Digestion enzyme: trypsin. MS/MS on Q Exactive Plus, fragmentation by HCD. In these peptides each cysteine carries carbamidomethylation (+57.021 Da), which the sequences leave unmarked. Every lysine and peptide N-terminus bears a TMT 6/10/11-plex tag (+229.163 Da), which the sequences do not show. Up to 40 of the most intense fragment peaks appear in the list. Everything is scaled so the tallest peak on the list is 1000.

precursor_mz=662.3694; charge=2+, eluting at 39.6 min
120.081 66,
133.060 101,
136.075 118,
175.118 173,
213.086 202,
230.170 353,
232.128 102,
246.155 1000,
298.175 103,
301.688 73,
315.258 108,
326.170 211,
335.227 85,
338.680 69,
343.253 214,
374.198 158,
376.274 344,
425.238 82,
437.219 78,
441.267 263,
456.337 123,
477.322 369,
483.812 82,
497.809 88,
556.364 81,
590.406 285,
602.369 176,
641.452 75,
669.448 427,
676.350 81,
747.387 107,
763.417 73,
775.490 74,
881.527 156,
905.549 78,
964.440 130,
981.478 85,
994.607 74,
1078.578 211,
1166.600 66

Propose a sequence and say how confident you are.
IIYGVMGDAR (0.99)

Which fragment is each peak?
246.155: y2 | 230.170: tag ion | 343.253: b1 | 1078.578: b8 | 175.118: y1 | 456.337: b2 | 136.075: immonium Y | 315.258: a1 | 981.478: y9 | 775.490: b5

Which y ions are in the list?
y1, y2 and y9.

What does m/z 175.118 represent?
That peak, m/z 175.118, is y1: the last residue (R), charge 1+.

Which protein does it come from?
UDP:flavonoid glycosyltransferase YjiC, YdhE family (E8L03_05545, A0ABX6NDK3), residues 4 to 13; the same sequence is also encoded elsewhere (other genes: 1).